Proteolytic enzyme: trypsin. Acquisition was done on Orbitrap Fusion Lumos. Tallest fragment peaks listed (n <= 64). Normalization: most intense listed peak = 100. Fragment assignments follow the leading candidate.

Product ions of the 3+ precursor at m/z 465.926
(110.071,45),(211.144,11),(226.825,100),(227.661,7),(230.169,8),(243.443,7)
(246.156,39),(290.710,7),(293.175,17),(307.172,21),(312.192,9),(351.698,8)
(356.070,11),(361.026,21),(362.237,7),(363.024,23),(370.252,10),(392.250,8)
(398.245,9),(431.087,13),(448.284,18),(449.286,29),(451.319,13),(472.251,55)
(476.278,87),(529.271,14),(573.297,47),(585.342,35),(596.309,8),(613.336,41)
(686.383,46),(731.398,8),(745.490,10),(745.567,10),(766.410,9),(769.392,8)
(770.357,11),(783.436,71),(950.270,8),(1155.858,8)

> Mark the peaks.
Imm-H: 110.071
internal-PL: 211.144
y2: 246.156
b3++: 307.172
internal-PLT: 312.192
b1: 362.237
a2: 448.284
y4: 472.251
b2: 476.278
y5: 573.297
a3: 585.342
b3-NH3: 596.309
b3: 613.336
y6: 686.383
y7-NH3: 766.410
y7: 783.436

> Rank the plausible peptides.
1) [+304.2071]-GNHPLTPEAR: 0.99

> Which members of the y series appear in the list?
y2, y4, y5, y6 and y7.